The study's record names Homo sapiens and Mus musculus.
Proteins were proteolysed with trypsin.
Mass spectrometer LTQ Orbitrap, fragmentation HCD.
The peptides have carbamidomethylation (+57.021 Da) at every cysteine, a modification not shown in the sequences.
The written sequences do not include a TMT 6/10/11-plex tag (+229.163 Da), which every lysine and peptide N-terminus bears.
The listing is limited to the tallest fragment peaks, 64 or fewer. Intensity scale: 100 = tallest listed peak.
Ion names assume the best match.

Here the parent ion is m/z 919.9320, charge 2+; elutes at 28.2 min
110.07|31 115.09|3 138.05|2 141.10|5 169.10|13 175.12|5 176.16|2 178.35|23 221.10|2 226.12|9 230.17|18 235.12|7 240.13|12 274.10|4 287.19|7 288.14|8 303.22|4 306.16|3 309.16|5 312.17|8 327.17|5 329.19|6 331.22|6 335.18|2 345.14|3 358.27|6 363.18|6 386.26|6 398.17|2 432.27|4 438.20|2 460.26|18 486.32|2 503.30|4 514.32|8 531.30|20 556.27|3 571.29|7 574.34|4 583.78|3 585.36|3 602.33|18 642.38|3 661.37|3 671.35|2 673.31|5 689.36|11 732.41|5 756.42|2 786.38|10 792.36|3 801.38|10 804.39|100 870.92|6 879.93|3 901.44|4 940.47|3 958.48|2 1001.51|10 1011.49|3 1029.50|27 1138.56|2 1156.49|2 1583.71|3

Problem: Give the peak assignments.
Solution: y8 (673.31) | b1 +T (331.22) | b2 +E (460.26) | b3 +A (531.30) | b4 +A (602.33) | b5 +S (689.36) | b6 +D (804.39) | b7 +P (901.44) | b8 +Q (1029.50) | b9++ +H (583.78) | y9-H2O (792.36) | b5-H2O (671.35) | b6-H2O (786.38) | b8-H2O (1011.49) | a1 (303.22) | a2 (432.27) | a3 (503.30) | a4 (574.34) | a5 (661.37) | a8 (1001.51) | PA-CO internal (141.10) | PA internal (169.10) | PQ internal (226.12) | HP internal (235.12) | PAA internal (240.13) | ASD internal (274.10) | HPA internal (306.16) | PAAS internal (327.17) | AASD internal (345.14) | PQH internal (363.18) | H immonium (110.07) | tag ion (230.17)

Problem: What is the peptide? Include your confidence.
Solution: TEAASDPQHPAASEGAA [0.90]

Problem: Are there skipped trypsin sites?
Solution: No missed sites.